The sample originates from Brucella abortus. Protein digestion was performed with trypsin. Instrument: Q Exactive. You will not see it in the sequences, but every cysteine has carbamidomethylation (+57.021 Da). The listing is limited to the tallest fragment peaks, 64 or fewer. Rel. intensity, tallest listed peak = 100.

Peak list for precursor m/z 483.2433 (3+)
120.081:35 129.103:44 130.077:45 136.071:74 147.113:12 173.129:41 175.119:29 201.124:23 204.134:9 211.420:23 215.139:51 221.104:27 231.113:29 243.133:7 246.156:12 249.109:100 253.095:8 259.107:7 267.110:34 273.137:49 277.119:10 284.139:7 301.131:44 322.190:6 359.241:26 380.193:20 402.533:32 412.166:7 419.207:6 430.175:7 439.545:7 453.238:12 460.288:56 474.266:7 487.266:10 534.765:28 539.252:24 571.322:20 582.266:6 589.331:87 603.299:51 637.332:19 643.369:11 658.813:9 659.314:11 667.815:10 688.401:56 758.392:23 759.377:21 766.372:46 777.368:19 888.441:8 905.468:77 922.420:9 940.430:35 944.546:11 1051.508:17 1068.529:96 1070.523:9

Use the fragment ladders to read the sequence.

Neutral mass 1446.708 Da (precursor m/z 483.2433, 3+).

Here is the y series, read from the C-terminus and starting from water plus a proton (19.018):
y1 147.113: +128.095 = K
y2 204.134: +57.021 = G
y4 487.266: +283.132 = a mass that would fit P + W
y5 643.369: +156.103 = R
y6 758.392: +115.023 = D
y7 905.468: +147.076 = F
y8 1068.529: +163.061 = Y
MH+ - last y ion: 379.19 = residues left unassigned

Beginning at a proton (1.007), read the b ions from the N-terminus:
b2 243.133: +242.126 = a mass that would fit E + L/I, or K + N
b3 380.193: +137.060 = H

From these steps alone: {242.126}HYFDR{283.132}GK.

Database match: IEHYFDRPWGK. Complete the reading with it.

IE weighs 242.127, for the gap of 242.126.
PW weighs 283.132, for the gap of 283.132.
Total: 1446.704 Da calculated, 1446.708 Da from the precursor.

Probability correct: 0.99
Assignments: [(120.081, "Imm-F"), (129.103, "y1-H2O"), (147.113, "y1"), (204.134, "y2"), (215.139, "a2"), (243.133, "b2"), (322.190, "y5 2+"), (380.193, "b3"), (402.533, "y9 3+"), (419.207, "internal FDR"), (430.175, "internal EHY"), (453.238, "y7 2+"), (487.266, "y4"), (534.765, "y8 2+"), (582.266, "internal YFDR"), (603.299, "y9 2+"), (643.369, "y5"), (658.813, "y10-H2O 2+"), (659.314, "y10-NH3 2+"), (667.815, "y10 2+"), (758.392, "y6"), (888.441, "y7-NH3"), (905.468, "y7"), (1051.508, "y8-NH3"), (1068.529, "y8")]
Another precursor seems to contribute: EFVETLAR, charge 2, m/z 482.76; its peaks: y1 175.119, y2 246.156, b2 277.119, y3 359.241, y4 460.288, y5 589.331, y6 688.401